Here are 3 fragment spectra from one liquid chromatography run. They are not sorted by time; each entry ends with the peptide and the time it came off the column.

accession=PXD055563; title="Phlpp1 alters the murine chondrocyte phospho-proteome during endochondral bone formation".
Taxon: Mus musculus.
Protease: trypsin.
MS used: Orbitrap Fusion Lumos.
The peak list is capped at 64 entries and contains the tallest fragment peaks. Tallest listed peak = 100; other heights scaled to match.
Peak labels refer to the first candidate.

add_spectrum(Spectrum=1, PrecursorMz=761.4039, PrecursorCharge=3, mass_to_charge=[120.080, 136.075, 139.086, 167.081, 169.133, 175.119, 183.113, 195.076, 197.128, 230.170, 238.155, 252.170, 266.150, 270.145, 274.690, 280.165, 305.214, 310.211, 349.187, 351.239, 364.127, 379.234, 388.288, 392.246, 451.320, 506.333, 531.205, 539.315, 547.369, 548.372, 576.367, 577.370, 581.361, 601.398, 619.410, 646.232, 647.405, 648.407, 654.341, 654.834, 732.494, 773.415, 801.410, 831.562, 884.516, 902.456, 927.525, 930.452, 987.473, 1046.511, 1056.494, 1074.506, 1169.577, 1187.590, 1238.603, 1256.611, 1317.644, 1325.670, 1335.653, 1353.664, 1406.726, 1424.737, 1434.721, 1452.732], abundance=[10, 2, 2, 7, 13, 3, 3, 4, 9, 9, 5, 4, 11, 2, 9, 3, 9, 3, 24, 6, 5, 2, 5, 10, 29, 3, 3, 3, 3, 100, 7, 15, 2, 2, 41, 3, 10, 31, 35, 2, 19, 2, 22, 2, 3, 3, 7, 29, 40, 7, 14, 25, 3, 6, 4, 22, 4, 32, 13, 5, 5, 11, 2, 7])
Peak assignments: y1 at 451.320, y2 at 548.372, y2 2+ at 274.690, y3 at 619.410, y3 2+ at 310.211, y4 at 732.494, y5 at 831.562, b1 at 392.246, b2 at 539.315, b3 at 654.341, b4 at 801.410, b5 at 930.452, b6 at 987.473, b7 at 1074.506, b8 at 1187.590, y3-H2O at 601.398, b7-H2O at 1056.494, b8-H2O at 1169.577, b9-H3PO4 at 1256.611, b10-H3PO4 at 1353.664, b11-H3PO4 at 1452.732, a4 at 773.415, a5 at 902.456, a7 at 1046.511, internal PV-CO at 169.133, internal PV at 197.128, internal S(+79.97)PV at 364.127, immonium F at 120.080, intact tag at 305.214
Match: (+304.21)-SFDFEGSLS(+79.97)PVIAPK(+304.21)
Conf.: 99%
Elution time: 111.4 minutes

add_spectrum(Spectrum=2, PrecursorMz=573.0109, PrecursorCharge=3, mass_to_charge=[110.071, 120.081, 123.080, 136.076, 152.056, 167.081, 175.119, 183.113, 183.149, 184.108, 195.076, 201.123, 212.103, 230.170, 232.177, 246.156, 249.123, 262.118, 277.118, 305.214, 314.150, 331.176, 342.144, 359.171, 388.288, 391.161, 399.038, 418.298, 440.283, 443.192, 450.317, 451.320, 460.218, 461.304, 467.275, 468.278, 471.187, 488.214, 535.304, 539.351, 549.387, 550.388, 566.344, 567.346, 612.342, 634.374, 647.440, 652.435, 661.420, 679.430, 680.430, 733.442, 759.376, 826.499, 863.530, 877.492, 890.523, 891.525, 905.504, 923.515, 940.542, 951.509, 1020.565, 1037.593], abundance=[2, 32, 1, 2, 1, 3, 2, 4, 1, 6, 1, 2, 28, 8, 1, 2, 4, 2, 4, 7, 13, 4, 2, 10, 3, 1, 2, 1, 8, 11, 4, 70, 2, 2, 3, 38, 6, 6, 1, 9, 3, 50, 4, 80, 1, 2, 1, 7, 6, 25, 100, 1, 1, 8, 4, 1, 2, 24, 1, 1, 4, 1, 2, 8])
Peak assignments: y1 at 451.320, y2 at 550.388, y3 at 679.430, y4 at 826.499, y5 at 940.542, y6 at 1037.593, b1 at 468.278, b2 at 567.346, b3 at 680.430, b5 at 891.525, y3-H2O at 661.420, y5-NH3 at 923.515, a1 at 440.283, a2 at 539.351, a3 at 652.435, a5 at 863.530, internal PN-CO at 184.108, internal PN at 212.103, internal FE-CO at 249.123, internal NF at 262.118, internal FE at 277.118, internal PNF at 359.171, internal NFE at 391.161, internal PNFE at 488.214, immonium F at 120.081, immonium Y at 136.076, intact tag at 305.214
Match: (+304.21)-YVLPNFEVK(+304.21)
Conf.: 99%
Elution time: 103.2 minutes

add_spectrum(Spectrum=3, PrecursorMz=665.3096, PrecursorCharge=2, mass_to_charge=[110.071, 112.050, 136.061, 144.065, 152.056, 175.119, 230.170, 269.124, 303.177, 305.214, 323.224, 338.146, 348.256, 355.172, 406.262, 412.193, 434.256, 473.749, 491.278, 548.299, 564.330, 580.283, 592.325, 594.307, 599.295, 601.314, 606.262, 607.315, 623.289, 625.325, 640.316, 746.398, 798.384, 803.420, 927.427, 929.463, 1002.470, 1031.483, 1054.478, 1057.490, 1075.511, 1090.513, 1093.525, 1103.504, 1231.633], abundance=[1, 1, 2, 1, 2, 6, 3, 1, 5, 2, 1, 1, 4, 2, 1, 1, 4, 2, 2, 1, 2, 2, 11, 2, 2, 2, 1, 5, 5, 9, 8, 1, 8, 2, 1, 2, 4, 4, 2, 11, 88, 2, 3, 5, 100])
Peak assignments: y1 at 175.119, y2 at 303.177, b1 at 434.256, b2 at 491.278, b3 at 592.325, b5 at 746.398, b6 at 803.420, y7-H3PO4 at 640.316, y9-H3PO4 at 798.384, b8-H3PO4 at 929.463, a1 at 406.262, a3 at 564.330, intact tag at 305.214
Match: (+304.21)-EGTPGGGS(+79.97)QR
Conf.: 99%
Elution time: 25.1 minutes